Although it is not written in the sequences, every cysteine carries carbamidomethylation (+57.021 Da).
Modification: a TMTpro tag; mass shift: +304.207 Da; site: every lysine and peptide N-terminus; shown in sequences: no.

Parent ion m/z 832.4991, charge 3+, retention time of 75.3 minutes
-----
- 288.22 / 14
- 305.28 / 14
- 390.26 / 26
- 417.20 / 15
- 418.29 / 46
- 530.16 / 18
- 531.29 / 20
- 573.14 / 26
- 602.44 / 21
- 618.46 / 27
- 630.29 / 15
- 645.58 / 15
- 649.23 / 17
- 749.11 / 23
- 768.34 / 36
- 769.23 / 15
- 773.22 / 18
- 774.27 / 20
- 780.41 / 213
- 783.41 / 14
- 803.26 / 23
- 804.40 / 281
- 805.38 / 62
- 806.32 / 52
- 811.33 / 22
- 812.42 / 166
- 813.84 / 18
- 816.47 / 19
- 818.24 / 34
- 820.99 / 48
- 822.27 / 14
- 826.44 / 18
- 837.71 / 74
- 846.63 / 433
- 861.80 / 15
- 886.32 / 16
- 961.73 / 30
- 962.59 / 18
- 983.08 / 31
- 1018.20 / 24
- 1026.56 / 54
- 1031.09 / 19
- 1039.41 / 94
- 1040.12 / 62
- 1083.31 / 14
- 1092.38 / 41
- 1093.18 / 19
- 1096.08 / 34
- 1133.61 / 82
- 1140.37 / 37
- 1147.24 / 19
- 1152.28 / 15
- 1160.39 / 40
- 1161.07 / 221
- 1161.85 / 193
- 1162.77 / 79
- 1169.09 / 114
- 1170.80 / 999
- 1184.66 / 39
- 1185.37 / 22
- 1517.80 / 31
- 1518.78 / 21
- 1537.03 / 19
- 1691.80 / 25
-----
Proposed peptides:
1. ILASDKPYILAEELRR (near certain)
Molecular formula: C101[13C]14H193N25[15N]4O31; Theoretical neutral mass: 2494.4768 Da; Error: -0.5 ppm; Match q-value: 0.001; Protein: Alpha-actinin-2 (ACTN2, P35609); Observed mass: 2494.475 Da; Stretches of unproven order: S4-D5, K6-Y8, I9-E13, L14-R15
Fragment ions: 846.63 [y11^2] | 983.08 [y14^2] | 1039.41 [y15^2] | 418.29 [b1] | 531.29 [b2] | 602.44 [b3] | 804.40 [b5] | 749.11 [b8^2] | 1026.56 [b13^2] | 1161.07 [b15^2] | 837.71 [y11-H2O^2] | 390.26 [a1] | 805.38 [b5 isotope]

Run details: The biological material was derived from Homo sapiens. The sample was digested using trypsin. The spectra come from Orbitrap Fusion Lumos, and fragmentation was by CID. Fragments were measured at unit resolution, so match them within 0.5 m/z.